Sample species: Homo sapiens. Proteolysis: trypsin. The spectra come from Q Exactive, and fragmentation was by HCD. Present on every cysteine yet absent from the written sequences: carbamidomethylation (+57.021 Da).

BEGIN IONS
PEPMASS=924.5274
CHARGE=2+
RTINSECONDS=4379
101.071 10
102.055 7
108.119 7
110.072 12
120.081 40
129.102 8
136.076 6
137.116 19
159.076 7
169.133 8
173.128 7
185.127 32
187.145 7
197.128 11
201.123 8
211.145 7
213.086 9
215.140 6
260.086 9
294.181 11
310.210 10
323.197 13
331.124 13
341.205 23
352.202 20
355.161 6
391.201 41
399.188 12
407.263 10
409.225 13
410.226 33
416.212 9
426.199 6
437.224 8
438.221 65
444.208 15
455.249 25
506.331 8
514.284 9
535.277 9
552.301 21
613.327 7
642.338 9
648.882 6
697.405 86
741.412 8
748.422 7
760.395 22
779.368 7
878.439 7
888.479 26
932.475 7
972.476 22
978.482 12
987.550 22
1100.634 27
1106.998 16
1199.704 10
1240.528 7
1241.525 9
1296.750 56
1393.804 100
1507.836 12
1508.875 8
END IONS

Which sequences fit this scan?
K[+8.0142]GFNPPVLVFVQSIER[+10.0083] (99%)

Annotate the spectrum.
101.071 -> imm Q | 102.055 -> imm E | 120.081 -> imm F | 169.133 -> int. PV-28 | 173.128 -> int. SI-28 | 185.127 -> y1 | 197.128 -> int. PV | 201.123 -> int. SI | 294.181 -> int. PPV | 310.210 -> int. PVL | 323.197 -> b3-18 | 341.205 -> b3 | 407.263 -> int. PPVL | 410.226 -> y3-17 | 438.221 -> b4-17 | 455.249 -> b4 | 506.331 -> int. PPVLV | 514.284 -> y4 | 535.277 -> b5-17 | 552.301 -> b5 | 642.338 -> y5 | 648.882 -> y11(2+) | 697.405 -> y12(2+) | 741.412 -> y6 | 748.422 -> b7 | 888.479 -> y7 | 987.550 -> y8 | 1100.634 -> y9 | 1199.704 -> y10 | 1296.750 -> y11 | 1393.804 -> y12 | 1507.836 -> y13